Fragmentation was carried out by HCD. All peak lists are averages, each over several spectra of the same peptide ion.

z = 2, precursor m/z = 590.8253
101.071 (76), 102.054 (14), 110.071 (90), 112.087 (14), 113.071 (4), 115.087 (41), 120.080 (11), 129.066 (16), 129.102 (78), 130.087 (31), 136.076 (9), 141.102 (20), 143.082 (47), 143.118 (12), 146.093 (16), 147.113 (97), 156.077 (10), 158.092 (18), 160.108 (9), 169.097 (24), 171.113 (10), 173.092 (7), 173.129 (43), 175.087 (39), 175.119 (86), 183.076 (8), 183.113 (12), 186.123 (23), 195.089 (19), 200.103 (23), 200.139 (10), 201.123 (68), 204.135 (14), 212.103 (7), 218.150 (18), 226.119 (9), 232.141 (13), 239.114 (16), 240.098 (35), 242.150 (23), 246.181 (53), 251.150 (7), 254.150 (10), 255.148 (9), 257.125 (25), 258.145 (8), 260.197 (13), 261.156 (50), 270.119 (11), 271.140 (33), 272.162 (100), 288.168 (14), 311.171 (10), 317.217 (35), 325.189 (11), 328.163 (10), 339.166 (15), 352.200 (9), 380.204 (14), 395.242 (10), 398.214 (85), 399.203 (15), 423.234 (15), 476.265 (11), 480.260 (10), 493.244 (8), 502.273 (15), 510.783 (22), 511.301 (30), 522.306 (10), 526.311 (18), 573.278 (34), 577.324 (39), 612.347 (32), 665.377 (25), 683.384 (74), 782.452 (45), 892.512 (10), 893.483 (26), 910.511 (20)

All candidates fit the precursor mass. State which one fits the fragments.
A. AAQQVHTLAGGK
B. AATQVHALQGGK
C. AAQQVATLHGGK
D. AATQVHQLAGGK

C = AAQQVATLHGGK.

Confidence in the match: high
Peak labels: [(101.071, "imm Q"), (110.071, "imm H"), (115.087, "a2"), (129.102, "y1-H2O"), (130.087, "y1-NH3"), (143.082, "b2"), (147.113, "y1"), (186.123, "y2-H2O"), (204.135, "y2"), (254.150, "internal VAT-H2O"), (261.156, "y3"), (271.140, "b3"), (272.162, "internal VAT"), (328.163, "internal AQQ"), (352.200, "internal TLH"), (380.204, "y4-H2O"), (398.214, "y4"), (399.203, "b4"), (423.234, "internal ATLH"), (480.260, "b5-H2O"), (510.783, "y10-H2O^2"), (511.301, "y5"), (612.347, "y6"), (665.377, "y7-H2O"), (683.384, "y7"), (782.452, "y8"), (893.483, "y9-NH3"), (910.511, "y9")]